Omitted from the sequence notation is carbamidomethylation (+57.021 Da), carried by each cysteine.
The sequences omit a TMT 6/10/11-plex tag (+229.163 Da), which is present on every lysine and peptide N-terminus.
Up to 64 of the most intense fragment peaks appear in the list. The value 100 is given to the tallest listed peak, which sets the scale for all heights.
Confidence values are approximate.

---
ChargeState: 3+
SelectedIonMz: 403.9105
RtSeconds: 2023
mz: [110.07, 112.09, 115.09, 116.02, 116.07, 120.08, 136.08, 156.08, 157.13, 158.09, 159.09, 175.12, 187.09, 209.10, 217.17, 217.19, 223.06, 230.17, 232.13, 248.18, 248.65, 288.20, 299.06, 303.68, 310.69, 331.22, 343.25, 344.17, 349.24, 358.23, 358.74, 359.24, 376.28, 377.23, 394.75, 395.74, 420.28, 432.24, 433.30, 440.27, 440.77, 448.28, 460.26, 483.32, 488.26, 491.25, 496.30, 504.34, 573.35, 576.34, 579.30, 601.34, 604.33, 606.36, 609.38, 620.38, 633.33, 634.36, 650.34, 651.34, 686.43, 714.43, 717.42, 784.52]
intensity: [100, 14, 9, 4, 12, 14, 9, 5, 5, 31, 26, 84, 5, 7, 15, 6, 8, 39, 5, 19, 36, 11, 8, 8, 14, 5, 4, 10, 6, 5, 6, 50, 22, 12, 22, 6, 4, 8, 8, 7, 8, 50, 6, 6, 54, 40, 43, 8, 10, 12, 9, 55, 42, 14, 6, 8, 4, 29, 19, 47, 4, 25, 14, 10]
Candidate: EELLHALR, 0.99
PTMs: only the fixed ones
Elemental formula: C51[13C]4H93N14[15N]O15
Bonds covered: 6 of 7
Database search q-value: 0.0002
From protein: Exonuclease 3'-5' domain-containing protein 2 (Exd2, B2GUW4)
Residues: 548-555
Species: Rattus norvegicus
Order taken from the database: E1-E2
Fragment assignments: imm(H) (110.07), y1 (175.12), b3 (601.34), b2 (488.26), y3 (359.24), y4 (496.30), tag ion (230.17), y4++ (248.65), y1-NH3 (158.09), b4 (714.43), imm(R-NH3) (112.09), y2 (288.20), a3 (573.35), int HA (209.10), y5 (609.38), a2 (460.26), a1 (331.22), a4 (686.43)

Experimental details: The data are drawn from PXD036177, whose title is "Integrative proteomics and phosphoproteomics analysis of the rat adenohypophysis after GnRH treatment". Biological source: Rattus norvegicus. Sample conditions: material: adenohypophysis; multiplexed conditions: negative control and GnRH (gonadorelin) treated. Proteins were subjected to digestion with trypsin. Instrument and fragmentation method: Q Exactive HF, HCD.